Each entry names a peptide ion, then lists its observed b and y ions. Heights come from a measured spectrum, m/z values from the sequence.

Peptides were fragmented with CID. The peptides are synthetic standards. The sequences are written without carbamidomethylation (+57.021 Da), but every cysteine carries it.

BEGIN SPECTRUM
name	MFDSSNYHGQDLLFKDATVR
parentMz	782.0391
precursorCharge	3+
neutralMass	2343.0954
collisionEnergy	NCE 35
	MZ=274.1874|INT=0.016 (y2)
	MZ=279.1162|INT=0.077 (b2)
	MZ=281.1532|INT=0.002 (y5²⁺)
	MZ=345.2007|INT=0.050 (y6²⁺)
	MZ=375.2350|INT=0.048 (y3)
	MZ=394.1431|INT=0.106 (b3)
	MZ=418.7349|INT=0.074 (y7²⁺)
	MZ=446.2722|INT=0.297 (y4)
	MZ=475.2769|INT=0.109 (y8²⁺)
	MZ=481.1751|INT=0.059 (b4)
	MZ=491.6898|INT=0.022 (b8²⁺)
	MZ=520.2006|INT=0.029 (b9²⁺)
	MZ=531.8190|INT=0.694 (y9²⁺)
	MZ=561.2991|INT=0.441 (y5)
	MZ=568.2072|INT=0.046 (b5)
	MZ=584.2299|INT=0.019 (b10²⁺)
	MZ=589.3324|INT=0.083 (y10²⁺)
	MZ=641.7433|INT=0.070 (b11²⁺)
	MZ=653.3617|INT=0.098 (y11²⁺)
	MZ=681.8724|INT=0.599 (y12²⁺)
	MZ=682.2501|INT=0.599 (b6)
	MZ=689.3940|INT=1.000 (y6)
	MZ=698.2853|INT=0.124 (b12²⁺)
	MZ=750.4019|INT=0.810 (y13²⁺)
	MZ=754.8274|INT=0.215 (b13²⁺)
	MZ=828.3616|INT=0.046 (b14²⁺)
	MZ=831.9335|INT=0.311 (y14²⁺)
	MZ=836.4625|INT=0.432 (y7)
	MZ=845.3134|INT=0.046 (b7)
	MZ=888.9550|INT=0.193 (y15²⁺)
	MZ=892.4091|INT=0.016 (b15²⁺)
	MZ=932.4710|INT=0.464 (y16²⁺)
	MZ=949.5466|INT=0.596 (y8)
	MZ=949.9225|INT=0.596 (b16²⁺)
	MZ=975.9871|INT=0.925 (y17²⁺)
	MZ=982.3723|INT=0.156 (b8)
	MZ=985.4411|INT=0.049 (b17²⁺)
	MZ=1035.9650|INT=0.107 (b18²⁺)
	MZ=1039.3938|INT=0.050 (b9)
	MZ=1062.6306|INT=0.062 (y9)
	MZ=1085.4991|INT=0.065 (b19²⁺)
	MZ=1107.0347|INT=0.172 (y19²⁺)
	MZ=1167.4524|INT=0.036 (b10)
	MZ=1177.6576|INT=0.041 (y10)
	MZ=1282.4794|INT=0.201 (b11)
	MZ=1305.7162|INT=0.025 (y11)
	MZ=1362.7375|INT=0.052 (y12)
	MZ=1395.5634|INT=0.020 (b12)
	MZ=1499.7965|INT=0.007 (y13)
	MZ=1508.6475|INT=0.044 (b13)
	MZ=1655.7158|INT=0.030 (b14)
	MZ=1783.8108|INT=0.003 (b15)
	MZ=1863.9348|INT=0.006 (y16)
END SPECTRUM

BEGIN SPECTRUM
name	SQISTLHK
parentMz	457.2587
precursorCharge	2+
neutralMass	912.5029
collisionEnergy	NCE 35
	MZ=147.1128|INT=0.035 (y1)
	MZ=216.0979|INT=0.599 (b2)
	MZ=284.1717|INT=0.053 (y2)
	MZ=329.1819|INT=0.120 (b3)
	MZ=349.7134|INT=0.031 (y6²⁺)
	MZ=384.2060|INT=0.008 (b7²⁺)
	MZ=397.2558|INT=0.039 (y3)
	MZ=413.7427|INT=0.037 (y7²⁺)
	MZ=416.2140|INT=0.026 (b4)
	MZ=498.3035|INT=0.073 (y4)
	MZ=517.2617|INT=0.004 (b5)
	MZ=585.3355|INT=0.645 (y5)
	MZ=630.3457|INT=0.012 (b6)
	MZ=698.4196|INT=1.000 (y6)
	MZ=767.4046|INT=0.104 (b7)
	MZ=826.4781|INT=0.002 (y7)
END SPECTRUM

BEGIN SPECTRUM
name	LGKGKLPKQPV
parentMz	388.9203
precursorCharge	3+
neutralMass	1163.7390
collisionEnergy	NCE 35
	MZ=118.0863|INT=0.059 (y1)
	MZ=171.1128|INT=0.059 (b2)
	MZ=215.1390|INT=0.296 (y2)
	MZ=236.1499|INT=0.001 (y4²⁺)
	MZ=242.6657|INT=0.071 (b5²⁺)
	MZ=284.6763|INT=1.000 (y5²⁺)
	MZ=299.2078|INT=0.803 (b3)
	MZ=341.2183|INT=0.354 (y6²⁺)
	MZ=343.1976|INT=0.059 (y3)
	MZ=347.7342|INT=0.066 (b7²⁺)
	MZ=356.2292|INT=0.238 (b4)
	MZ=405.2658|INT=0.012 (y7²⁺)
	MZ=411.7816|INT=0.157 (b8²⁺)
	MZ=433.7766|INT=0.207 (y8²⁺)
	MZ=471.2926|INT=0.068 (y4)
	MZ=475.8109|INT=0.675 (b9²⁺)
	MZ=484.3242|INT=0.452 (b5)
	MZ=497.8240|INT=0.249 (y9²⁺)
	MZ=524.3373|INT=0.228 (b10²⁺)
	MZ=526.3348|INT=0.586 (y10²⁺)
	MZ=568.3453|INT=0.717 (y5)
	MZ=597.4083|INT=0.247 (b6)
	MZ=681.4294|INT=0.043 (y6)
	MZ=694.4610|INT=0.001 (b7)
	MZ=822.5560|INT=0.005 (b8)
	MZ=866.5458|INT=0.007 (y8)
END SPECTRUM

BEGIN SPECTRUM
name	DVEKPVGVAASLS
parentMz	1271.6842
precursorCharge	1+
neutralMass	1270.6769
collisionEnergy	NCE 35
	MZ=377.2031|INT=0.005 (y4)
	MZ=448.2402|INT=0.007 (y5)
	MZ=472.2402|INT=0.036 (b4)
	MZ=547.3086|INT=0.008 (y6)
	MZ=569.2930|INT=0.024 (b5)
	MZ=604.3301|INT=0.018 (y7)
	MZ=668.3614|INT=0.164 (b6)
	MZ=703.3985|INT=0.011 (y8)
	MZ=725.3828|INT=0.052 (b7)
	MZ=800.4512|INT=0.648 (y9)
	MZ=824.4512|INT=0.333 (b8)
	MZ=895.4883|INT=0.219 (b9)
	MZ=928.5462|INT=0.374 (y10)
	MZ=966.5255|INT=0.376 (b10)
	MZ=1053.5575|INT=0.283 (b11)
	MZ=1057.5887|INT=0.116 (y11)
	MZ=1156.6572|INT=0.311 (y12)
	MZ=1166.6416|INT=1.000 (b12)
END SPECTRUM

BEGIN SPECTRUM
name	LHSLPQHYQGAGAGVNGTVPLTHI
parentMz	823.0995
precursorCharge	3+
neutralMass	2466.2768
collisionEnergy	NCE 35
	MZ=242.1499|INT=0.001 (y4²⁺)
	MZ=251.1503|INT=0.118 (b2)
	MZ=269.1608|INT=0.048 (y2)
	MZ=290.6763|INT=0.012 (y5²⁺)
	MZ=338.1823|INT=0.043 (b3)
	MZ=340.2105|INT=0.005 (y6²⁺)
	MZ=370.2085|INT=0.049 (y3)
	MZ=390.7343|INT=0.001 (y7²⁺)
	MZ=407.2219|INT=0.014 (b7²⁺)
	MZ=419.2451|INT=0.001 (y8²⁺)
	MZ=451.2664|INT=0.061 (b4)
	MZ=476.2665|INT=0.007 (y9²⁺)
	MZ=483.2926|INT=0.013 (y4)
	MZ=488.7536|INT=0.017 (b8²⁺)
	MZ=548.3191|INT=0.009 (b5)
	MZ=552.7829|INT=0.089 (b9²⁺)
	MZ=554.3115|INT=0.021 (y11²⁺)
	MZ=580.3453|INT=1.000 (y5)
	MZ=581.2936|INT=0.390 (b10²⁺)
	MZ=589.8300|INT=0.023 (y12²⁺)
	MZ=616.8122|INT=0.212 (b11²⁺)
	MZ=653.8593|INT=0.018 (y14²⁺)
	MZ=676.3777|INT=0.042 (b6)
	MZ=679.4138|INT=0.160 (y6)
	MZ=680.8415|INT=0.729 (b13²⁺)
	MZ=682.3701|INT=0.172 (y15²⁺)
	MZ=746.3994|INT=0.061 (y16²⁺)
	MZ=780.4614|INT=0.132 (y7)
	MZ=813.4366|INT=0.050 (b7)
	MZ=815.9079|INT=0.086 (b16²⁺)
	MZ=827.9310|INT=0.002 (y17²⁺)
	MZ=837.4828|INT=0.270 (y8)
	MZ=844.4186|INT=0.161 (b17²⁺)
	MZ=896.4604|INT=0.113 (y18²⁺)
	MZ=951.5258|INT=0.727 (y9)
	MZ=976.4999|INT=0.058 (b8)
	MZ=993.0031|INT=0.008 (b20²⁺)
	MZ=1050.5942|INT=0.157 (y10)
	MZ=1065.5582|INT=0.143 (y21²⁺)
	MZ=1104.5585|INT=0.081 (b9)
	MZ=1107.6157|INT=0.312 (y11)
	MZ=1109.0742|INT=0.561 (y22²⁺)
	MZ=1161.5800|INT=0.034 (b10)
	MZ=1168.5984|INT=0.012 (b23²⁺)
	MZ=1177.6036|INT=0.002 (y23²⁺)
	MZ=1178.6528|INT=0.044 (y12)
	MZ=1232.6171|INT=0.071 (b11)
	MZ=1235.6743|INT=0.105 (y13)
	MZ=1289.6385|INT=0.028 (b12)
	MZ=1306.7114|INT=0.016 (y14)
	MZ=1360.6757|INT=0.043 (b13)
	MZ=1363.7328|INT=0.063 (y15)
	MZ=1417.6971|INT=0.012 (b14)
	MZ=1491.7914|INT=0.013 (y16)
	MZ=1516.7655|INT=0.017 (b15)
	MZ=1654.8547|INT=0.009 (y17)
	MZ=1788.8776|INT=0.001 (b18)
	MZ=1791.9137|INT=0.001 (y18)
	MZ=1887.9460|INT=0.001 (b19)
	MZ=1919.9723|INT=0.001 (y19)
END SPECTRUM

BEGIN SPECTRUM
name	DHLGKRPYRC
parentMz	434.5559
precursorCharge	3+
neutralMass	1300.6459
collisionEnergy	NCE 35
	MZ=168.0784|INT=0.001 (y2²⁺)
	MZ=179.0485|INT=0.010 (y1)
	MZ=212.1030|INT=0.001 (b4²⁺)
	MZ=253.0931|INT=0.288 (b2)
	MZ=276.1505|INT=0.001 (b5²⁺)
	MZ=298.1365|INT=0.007 (y4²⁺)
	MZ=335.1496|INT=0.002 (y2)
	MZ=354.2010|INT=0.026 (b6²⁺)
	MZ=366.1772|INT=0.112 (b3)
	MZ=376.1870|INT=0.040 (y5²⁺)
	MZ=402.7274|INT=0.007 (b7²⁺)
	MZ=423.1987|INT=0.863 (b4)
	MZ=440.2345|INT=0.024 (y6²⁺)
	MZ=468.7452|INT=1.000 (y7²⁺)
	MZ=484.2591|INT=0.002 (b8²⁺)
	MZ=525.2873|INT=0.782 (y8²⁺)
	MZ=551.2936|INT=0.005 (b5)
	MZ=562.3096|INT=0.033 (b9²⁺)
	MZ=593.8167|INT=0.006 (y9²⁺)
	MZ=595.2657|INT=0.091 (y4)
	MZ=707.3947|INT=0.001 (b6)
	MZ=751.3668|INT=0.001 (y5)
END SPECTRUM

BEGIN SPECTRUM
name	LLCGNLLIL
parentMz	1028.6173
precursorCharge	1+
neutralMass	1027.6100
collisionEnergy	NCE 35
	MZ=358.2700|INT=0.002 (y3)
	MZ=387.2061|INT=0.018 (b3)
	MZ=444.2275|INT=0.002 (b4)
	MZ=471.3541|INT=0.002 (y4)
	MZ=558.2704|INT=0.127 (b5)
	MZ=585.3970|INT=0.009 (y5)
	MZ=642.4185|INT=0.011 (y6)
	MZ=671.3545|INT=0.290 (b6)
	MZ=784.4386|INT=0.579 (b7)
	MZ=802.4492|INT=0.112 (y7)
	MZ=897.5226|INT=1.000 (b8)
	MZ=915.5332|INT=0.009 (y8)
END SPECTRUM

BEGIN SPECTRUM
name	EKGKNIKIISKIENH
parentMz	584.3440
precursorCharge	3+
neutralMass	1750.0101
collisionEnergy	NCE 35
	MZ=200.0848|INT=0.009 (y3²⁺)
	MZ=222.1343|INT=0.044 (b4²⁺)
	MZ=258.1448|INT=0.024 (b2)
	MZ=270.1197|INT=0.118 (y2)
	MZ=279.1557|INT=0.017 (b5²⁺)
	MZ=315.1663|INT=0.008 (b3)
	MZ=320.6743|INT=0.045 (y5²⁺)
	MZ=364.1903|INT=0.067 (y6²⁺)
	MZ=399.1623|INT=0.068 (y3)
	MZ=399.7452|INT=0.083 (b7²⁺)
	MZ=420.7323|INT=0.199 (y7²⁺)
	MZ=443.2613|INT=0.035 (b4)
	MZ=456.2873|INT=0.129 (b8²⁺)
	MZ=477.2744|INT=0.329 (y8²⁺)
	MZ=512.2463|INT=0.445 (y4)
	MZ=541.3218|INT=0.699 (y9²⁺)
	MZ=556.3453|INT=0.129 (b10²⁺)
	MZ=597.8639|INT=0.088 (y10²⁺)
	MZ=620.3928|INT=0.116 (b11²⁺)
	MZ=640.3413|INT=0.146 (y5)
	MZ=654.8853|INT=0.197 (y11²⁺)
	MZ=670.3882|INT=0.076 (b6)
	MZ=676.9348|INT=0.139 (b12²⁺)
	MZ=718.9328|INT=0.028 (y12²⁺)
	MZ=727.3734|INT=0.555 (y6)
	MZ=741.4561|INT=0.295 (b13²⁺)
	MZ=747.4435|INT=1.000 (y13²⁺)
	MZ=798.4776|INT=0.755 (b14²⁺)
	MZ=798.4832|INT=0.755 (b7)
	MZ=811.4910|INT=0.023 (y14²⁺)
	MZ=840.4574|INT=0.325 (y7)
	MZ=911.5673|INT=0.051 (b8)
	MZ=953.5414|INT=0.156 (y8)
	MZ=1024.6514|INT=0.025 (b9)
	MZ=1081.6365|INT=0.007 (y9)
	MZ=1111.6833|INT=0.009 (b10)
	MZ=1194.7205|INT=0.002 (y10)
	MZ=1239.7783|INT=0.001 (b11)
	MZ=1308.7634|INT=0.001 (y11)
END SPECTRUM